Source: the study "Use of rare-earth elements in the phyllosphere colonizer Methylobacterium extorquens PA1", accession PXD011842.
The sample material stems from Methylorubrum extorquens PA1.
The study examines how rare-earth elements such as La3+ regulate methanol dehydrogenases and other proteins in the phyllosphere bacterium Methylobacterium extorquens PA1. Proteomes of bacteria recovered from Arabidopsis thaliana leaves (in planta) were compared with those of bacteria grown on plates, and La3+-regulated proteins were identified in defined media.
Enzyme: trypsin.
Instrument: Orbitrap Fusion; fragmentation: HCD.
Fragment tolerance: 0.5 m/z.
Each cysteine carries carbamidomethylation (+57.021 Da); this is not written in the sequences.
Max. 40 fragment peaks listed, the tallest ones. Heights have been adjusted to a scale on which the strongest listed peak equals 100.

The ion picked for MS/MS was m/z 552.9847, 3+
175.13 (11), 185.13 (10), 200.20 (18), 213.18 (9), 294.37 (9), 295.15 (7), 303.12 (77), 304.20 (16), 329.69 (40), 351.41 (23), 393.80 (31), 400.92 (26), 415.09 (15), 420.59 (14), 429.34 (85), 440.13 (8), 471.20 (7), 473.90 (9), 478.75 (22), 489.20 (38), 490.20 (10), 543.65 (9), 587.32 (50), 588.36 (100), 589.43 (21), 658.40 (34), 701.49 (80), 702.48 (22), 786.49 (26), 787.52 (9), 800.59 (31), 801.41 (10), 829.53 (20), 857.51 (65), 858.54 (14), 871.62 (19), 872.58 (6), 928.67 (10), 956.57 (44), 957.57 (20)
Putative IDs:
1. RDTTLAQAVIVADKR	firm, 99%
Modified residues: none | Calculated mass: 1655.9319 Da | Mass error: +0.2 ppm | Share of listed intensity explained: 86% | Backbone bonds with an ion: 9 of 14 | Neutral mass: 1655.932 Da
Assigned peaks:
588.36: y5
429.34: b8++
701.49: y6
303.12: y2
857.51: b8
587.32: b5
956.57: b9
329.69: b6++
489.20: y4
658.40: b6
393.80: b7++
800.59: y7
400.92: y7++
786.49: b7
351.41: y6++
478.75: b9++
702.48: y6 isotope
589.43: y5 isotope
957.57: b9 isotope
871.62: y8
858.54: b8 isotope
175.13: y1
801.41: y7 isotope
490.20: y4 isotope
787.52: b7 isotope
294.37: b5++
471.20: y4-H2O
872.58: y8 isotope